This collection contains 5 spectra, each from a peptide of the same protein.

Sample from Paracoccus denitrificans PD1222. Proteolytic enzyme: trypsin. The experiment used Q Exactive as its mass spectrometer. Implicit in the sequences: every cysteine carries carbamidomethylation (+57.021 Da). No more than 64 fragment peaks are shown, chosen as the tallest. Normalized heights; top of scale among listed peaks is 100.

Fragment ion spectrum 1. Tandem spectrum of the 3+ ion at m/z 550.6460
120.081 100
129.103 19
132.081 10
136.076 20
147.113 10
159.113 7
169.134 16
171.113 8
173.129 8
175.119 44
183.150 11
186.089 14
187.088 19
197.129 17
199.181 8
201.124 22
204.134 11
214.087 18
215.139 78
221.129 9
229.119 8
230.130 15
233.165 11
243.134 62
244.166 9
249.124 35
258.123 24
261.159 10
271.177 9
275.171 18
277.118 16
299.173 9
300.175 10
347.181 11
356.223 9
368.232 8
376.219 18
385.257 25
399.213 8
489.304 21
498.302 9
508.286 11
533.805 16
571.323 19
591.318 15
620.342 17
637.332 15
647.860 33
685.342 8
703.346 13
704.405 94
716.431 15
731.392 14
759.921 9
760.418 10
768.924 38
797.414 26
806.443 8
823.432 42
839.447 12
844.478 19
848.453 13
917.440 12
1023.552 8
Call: IELLDRIPEGEPIR
Assignment confidence: 0.99
Labelled peaks: 175.119 (y1), 215.139 (a2), 243.134 (b2), 271.177 (y2-NH3), 368.232 (y3-NH3), 385.257 (y3), 399.213 (y7^2), 498.302 (internal-LLDR), 533.805 (y9^2), 571.323 (y5), 591.318 (y10^2), 647.860 (y11^2), 704.405 (y12^2), 759.921 (y13-H2O^2), 760.418 (y13-NH3^2), 768.924 (y13^2), 797.414 (y7)
Looks chimeric with: KVQMDTVDLMLTAGK (3+, m/z 550.63): 147.113 (y1), 204.134 (y2), 275.171 (y3), 376.219 (y4), 489.304 (y5), 620.342 (y6), 703.346 (b6), 848.453 (y8), 917.440 (b8)

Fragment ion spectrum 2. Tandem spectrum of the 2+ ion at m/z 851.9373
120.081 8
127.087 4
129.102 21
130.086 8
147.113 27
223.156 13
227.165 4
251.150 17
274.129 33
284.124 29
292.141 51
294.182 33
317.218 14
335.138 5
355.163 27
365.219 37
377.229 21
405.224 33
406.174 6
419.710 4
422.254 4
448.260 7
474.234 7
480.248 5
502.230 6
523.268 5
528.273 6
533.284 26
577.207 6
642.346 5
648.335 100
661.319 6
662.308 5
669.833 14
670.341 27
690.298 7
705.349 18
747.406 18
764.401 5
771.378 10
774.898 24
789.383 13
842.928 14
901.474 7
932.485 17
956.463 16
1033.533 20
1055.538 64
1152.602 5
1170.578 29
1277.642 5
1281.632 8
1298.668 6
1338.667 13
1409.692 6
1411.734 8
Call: GPHLQHTGQVPADAFK
Assignment confidence: 0.99
Labelled peaks: 120.081 (imm. F), 127.087 (a2), 129.102 (y1-H2O), 130.086 (y1-NH3), 147.113 (y1), 223.156 (internal-HL-CO), 251.150 (internal-HL), 274.129 (b3-H2O), 284.124 (internal-PAD), 292.141 (b3), 294.182 (y2), 355.163 (internal-PADA), 365.219 (y3), 377.229 (a4), 405.224 (b4), 480.248 (y4), 502.230 (internal-PADAF), 528.273 (b10^2), 533.284 (b5), 642.346 (a6), 648.335 (y6), 661.319 (b13-NH3^2), 669.833 (b13^2), 670.341 (b6), 705.349 (b14^2), 747.406 (y7), 774.898 (y14^2), 842.928 (p-H2O^2), 932.485 (y9), 956.463 (b9), 1033.533 (y10), 1055.538 (b10), 1152.602 (b11), 1281.632 (y12-NH3), 1338.667 (b13), 1409.692 (b14), 1411.734 (y13)

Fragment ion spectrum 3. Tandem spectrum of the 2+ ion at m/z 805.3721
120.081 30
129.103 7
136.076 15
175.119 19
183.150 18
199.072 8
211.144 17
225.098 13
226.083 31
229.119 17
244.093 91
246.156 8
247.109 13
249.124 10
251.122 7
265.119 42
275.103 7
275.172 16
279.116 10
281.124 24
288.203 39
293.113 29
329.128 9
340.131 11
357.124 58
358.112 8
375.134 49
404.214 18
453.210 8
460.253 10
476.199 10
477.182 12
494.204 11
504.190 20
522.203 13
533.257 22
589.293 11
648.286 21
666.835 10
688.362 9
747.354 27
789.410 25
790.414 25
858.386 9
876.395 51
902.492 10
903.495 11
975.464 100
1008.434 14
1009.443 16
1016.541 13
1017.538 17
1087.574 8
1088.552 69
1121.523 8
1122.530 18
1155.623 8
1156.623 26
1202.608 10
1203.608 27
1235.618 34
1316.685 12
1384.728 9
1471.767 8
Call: ENMFIVEVDEEGAK
Assignment confidence: 0.99
Labelled peaks: 120.081 (imm. F), 129.103 (y1-H2O), 226.083 (b2-H2O), 229.119 (internal-VE), 244.093 (b2), 251.122 (internal-MF-CO), 275.172 (y3), 279.116 (internal-MF), 357.124 (b3-H2O), 375.134 (b3), 404.214 (y4), 494.204 (a4), 504.190 (b4-H2O), 522.203 (b4), 533.257 (y5), 648.286 (y6), 747.354 (y7), 858.386 (y8-H2O), 876.395 (y8), 975.464 (y9), 1088.552 (y10), 1235.618 (y11)
Looks chimeric with: EYIDANLTVEGDLR (2+, m/z 804.40): 175.119 (y1), 288.203 (y2), 293.113 (b2), 460.253 (y4), 589.293 (y5), 688.362 (y6), 789.410 (y7), 902.492 (y8), 1016.541 (y9), 1087.574 (y10), 1202.608 (y11)

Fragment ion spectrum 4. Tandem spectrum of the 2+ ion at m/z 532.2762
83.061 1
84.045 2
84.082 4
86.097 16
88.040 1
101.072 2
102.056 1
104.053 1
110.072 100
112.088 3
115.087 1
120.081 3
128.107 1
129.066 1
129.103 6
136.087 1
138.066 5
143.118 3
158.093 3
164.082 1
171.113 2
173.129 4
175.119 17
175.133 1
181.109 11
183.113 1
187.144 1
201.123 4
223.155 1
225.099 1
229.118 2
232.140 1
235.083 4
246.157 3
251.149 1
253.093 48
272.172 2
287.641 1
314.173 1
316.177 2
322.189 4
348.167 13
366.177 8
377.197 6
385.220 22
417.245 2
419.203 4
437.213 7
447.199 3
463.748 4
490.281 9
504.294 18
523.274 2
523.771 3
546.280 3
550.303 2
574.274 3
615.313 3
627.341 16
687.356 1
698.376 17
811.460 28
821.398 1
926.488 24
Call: HDLAHIMAR
Assignment confidence: 0.99
Labelled peaks: 86.097 (imm. L/I), 88.040 (imm. D), 104.053 (imm. M), 110.072 (imm. H), 112.088 (imm. R-NH3), 158.093 (y1-NH3), 175.119 (y1), 201.123 (internal-DL-CO), 223.155 (internal-HI-CO), 225.099 (a2), 229.118 (internal-DL), 235.083 (b2-H2O), 246.157 (y2), 251.149 (internal-HI), 253.093 (b2), 287.641 (b5^2), 314.173 (y5^2), 322.189 (internal-LAH), 348.167 (b3-H2O), 366.177 (b3), 377.197 (y3), 419.203 (b4-H2O), 437.213 (b4), 463.748 (y8^2), 490.281 (y4), 523.274 (p-H2O^2), 546.280 (a5), 574.274 (b5), 627.341 (y5), 687.356 (b6), 698.376 (y6), 811.460 (y7), 926.488 (y8)

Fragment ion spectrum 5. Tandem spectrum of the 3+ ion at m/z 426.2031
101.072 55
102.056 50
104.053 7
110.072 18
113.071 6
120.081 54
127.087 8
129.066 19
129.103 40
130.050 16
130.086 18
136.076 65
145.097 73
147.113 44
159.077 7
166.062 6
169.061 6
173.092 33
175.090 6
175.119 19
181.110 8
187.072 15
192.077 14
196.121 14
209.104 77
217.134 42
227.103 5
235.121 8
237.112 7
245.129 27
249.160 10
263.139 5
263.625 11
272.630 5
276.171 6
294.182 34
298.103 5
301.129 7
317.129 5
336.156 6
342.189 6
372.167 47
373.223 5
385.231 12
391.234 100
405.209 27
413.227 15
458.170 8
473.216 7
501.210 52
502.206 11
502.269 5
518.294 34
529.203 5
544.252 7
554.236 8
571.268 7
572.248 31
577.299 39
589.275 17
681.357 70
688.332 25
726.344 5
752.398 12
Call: AHYEAQGEPFK
Assignment confidence: 0.99
Labelled peaks: 101.072 (imm. Q), 102.056 (imm. E), 110.072 (imm. H), 120.081 (imm. F), 129.103 (y1-H2O), 130.086 (y1-NH3), 136.076 (imm. Y), 147.113 (y1), 159.077 (internal-GE-CO), 169.061 (internal-GE-H2O), 181.110 (a2), 187.072 (internal-GE), 196.121 (y3^2), 209.104 (b2), 217.134 (internal-PF-CO), 227.103 (internal-EP), 245.129 (internal-PF), 276.171 (y2-H2O), 294.182 (y2), 301.129 (internal-HY), 372.167 (b3), 373.223 (y3-H2O), 391.234 (y3), 473.216 (a4), 501.210 (b4), 502.269 (y4-H2O), 544.252 (a5), 554.236 (b5-H2O), 572.248 (b5), 577.299 (y5), 688.332 (y6-NH3)

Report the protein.
Threonine--tRNA ligase (thrS, A1B0M2).

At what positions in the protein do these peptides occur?
HDLAHIMAR (76-84), AHYEAQGEPFK (149-159), IELLDRIPEGEPIR (160-173), GPHLQHTGQVPADAFK (186-201), ENMFIVEVDEEGAK (319-332).

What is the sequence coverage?
The protein has 648 residues and they cover 64 of them (10%).